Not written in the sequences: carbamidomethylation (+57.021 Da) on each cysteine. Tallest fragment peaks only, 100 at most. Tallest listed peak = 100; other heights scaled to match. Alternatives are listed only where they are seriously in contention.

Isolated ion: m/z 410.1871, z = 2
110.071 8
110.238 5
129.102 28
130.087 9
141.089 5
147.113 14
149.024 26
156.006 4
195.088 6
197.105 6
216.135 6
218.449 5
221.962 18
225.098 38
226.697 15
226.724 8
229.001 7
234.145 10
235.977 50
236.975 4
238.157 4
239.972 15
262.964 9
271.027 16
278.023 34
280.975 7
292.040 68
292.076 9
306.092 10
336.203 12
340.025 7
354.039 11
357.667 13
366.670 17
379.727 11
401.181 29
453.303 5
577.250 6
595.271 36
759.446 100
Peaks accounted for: 110.07 is H immonium; 129.10 is y_1-H2O; 130.09 is y_1-NH3; 147.11 is y_1; 197.11 is a_2; 216.14 is y_2-H2O; 225.10 is b_2; 234.15 is y_2; 357.67 is y_6-H2O^2; 366.67 is y_6^2; 401.18 is p-H2O^2; 595.27 is y_5
Top hit: SHTEMSK
Match probability: 0.90
Other candidates: none
PTMs: none
Molecular formula: C32H54N10O13S
Cleavages seen: 4 of 6
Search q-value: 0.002
Precursor neutral mass: 818.360 Da

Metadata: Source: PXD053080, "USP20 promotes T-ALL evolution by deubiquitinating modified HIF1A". Biological source: Homo sapiens. Sample details: material: cell lysate immunoprecipitate; genotype: USP20-Flag overexpression; treatment: control IgG pull-down. The proteins had been digested by trypsin. Instrument = Orbitrap Exploris 480. Multiply charged fragments may be listed at their singly charged m/z, since the data were charge-deconvoluted.